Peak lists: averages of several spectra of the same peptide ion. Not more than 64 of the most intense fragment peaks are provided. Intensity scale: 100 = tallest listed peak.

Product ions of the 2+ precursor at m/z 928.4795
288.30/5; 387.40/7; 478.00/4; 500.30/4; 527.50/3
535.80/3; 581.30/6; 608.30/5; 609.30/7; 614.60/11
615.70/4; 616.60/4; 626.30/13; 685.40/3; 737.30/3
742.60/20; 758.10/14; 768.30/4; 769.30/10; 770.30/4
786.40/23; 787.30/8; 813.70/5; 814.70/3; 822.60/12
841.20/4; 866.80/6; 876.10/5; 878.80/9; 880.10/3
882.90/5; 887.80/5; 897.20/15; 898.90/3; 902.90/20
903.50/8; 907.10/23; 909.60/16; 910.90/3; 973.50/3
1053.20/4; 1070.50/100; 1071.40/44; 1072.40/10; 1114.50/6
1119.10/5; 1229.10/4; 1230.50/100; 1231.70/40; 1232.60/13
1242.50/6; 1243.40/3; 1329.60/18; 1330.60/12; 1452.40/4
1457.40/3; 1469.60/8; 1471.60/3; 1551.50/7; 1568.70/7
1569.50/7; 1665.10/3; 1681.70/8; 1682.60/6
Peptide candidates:
* VLEGQVC(cam)PAC(cam)GANLVLR [99%]
Share of listed intensity explained: 72%; From protein: Uncharacterized protein YrdD (yrdD, P45771); Location: 58-74; Protein's organism: Escherichia coli
Marked peaks:
288.30  y2
387.40  y3
500.30  y4
535.80  y10++
608.30  b6-H2O
609.30  b6-NH3
614.60  y5
626.30  b6
685.40  y6
742.60  y7
758.10  y14++
768.30  b7-H2O
769.30  b7-NH3
770.30  b7-NH3 13C
786.40  b7
787.30  b7 13C
822.60  y15++
878.80  y16++
973.50  y9
1070.50  y10
1071.40  y10 13C
1114.50  b10
1230.50  y11
1231.70  y11 13C
1242.50  b12
1243.40  b12 13C
1329.60  y12
1330.60  y12 13C
1469.60  b14
1568.70  b15
1569.50  b15 13C
1681.70  b16
1682.60  b16 13C

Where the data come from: The sample was taken from Escherichia coli. Fragmentation by CID. Fragment tolerance: 0.5 m/z.